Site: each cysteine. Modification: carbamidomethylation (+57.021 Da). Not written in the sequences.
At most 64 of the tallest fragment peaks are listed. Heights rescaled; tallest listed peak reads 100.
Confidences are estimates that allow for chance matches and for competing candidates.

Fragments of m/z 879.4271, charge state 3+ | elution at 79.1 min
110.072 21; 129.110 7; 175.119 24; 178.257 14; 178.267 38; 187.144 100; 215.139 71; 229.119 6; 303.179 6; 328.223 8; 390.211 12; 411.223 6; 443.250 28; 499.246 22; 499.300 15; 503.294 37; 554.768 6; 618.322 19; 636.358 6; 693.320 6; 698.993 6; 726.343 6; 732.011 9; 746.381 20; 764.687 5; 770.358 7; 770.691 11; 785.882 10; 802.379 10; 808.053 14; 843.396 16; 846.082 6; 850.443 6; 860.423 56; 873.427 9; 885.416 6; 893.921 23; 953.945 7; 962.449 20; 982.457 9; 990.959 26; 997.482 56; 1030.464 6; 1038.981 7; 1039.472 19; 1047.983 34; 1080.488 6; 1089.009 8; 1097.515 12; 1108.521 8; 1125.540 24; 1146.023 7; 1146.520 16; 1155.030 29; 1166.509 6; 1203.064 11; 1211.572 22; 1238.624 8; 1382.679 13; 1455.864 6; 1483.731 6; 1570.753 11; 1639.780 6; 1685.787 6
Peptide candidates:
  TLIDVNGHTDSTGSLQHNQDLSQR | 99%
Calculated monoisotopic mass: 2635.2586 Da
Cleavages seen: 21 of 23
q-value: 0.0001
Precursor neutral mass: 2635.259 Da
Stretches of unproven order: T1-L2, G13-S14
Annotation: 110.072 = imm H; 175.119 = y1; 187.144 = a2; 215.139 = b2; 229.119 = int. ID; 303.179 = y2; 328.223 = b3; 390.211 = y3; 443.250 = b4; 499.246 = y8++; 503.294 = y4; 618.322 = y5; 746.381 = y6; 770.358 = y21+++; 770.691 = y21+++ 13C; 785.882 = y14++; 808.053 = y22+++; 843.396 = y15++; 850.443 = b8; 860.423 = y7; 873.427 = precursor-H2O+++; 885.416 = y16-NH3++; 893.921 = y16++; 953.945 = y17-NH3++; 962.449 = y17++; 982.457 = y18-NH3++; 990.959 = y18++; 997.482 = y8; 1038.981 = y19-H2O++; 1039.472 = y19-NH3++; 1047.983 = y19++; 1089.009 = y20-NH3++; 1097.515 = y20++; 1108.521 = y9-NH3; 1125.540 = y9; 1146.023 = y21-H2O++; 1146.520 = y21-NH3++; 1155.030 = y21++; 1203.064 = y22-NH3++; 1211.572 = y22++; 1238.624 = y10; 1382.679 = y12; 1483.731 = y13; 1570.753 = y14; 1639.780 = b16; 1685.787 = y15

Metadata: The specimen is from Rhizobium etli CFN 42. Recorded for this sample: strain: CFN42; material: free-living cells; setting: free-living culture; time: 6 h growth; medium: minimal medium with ammonium chloride and succinate. Peptides were generated by digestion with trypsin. Mass spectrometer: LTQ. Fragmentation method: HCD.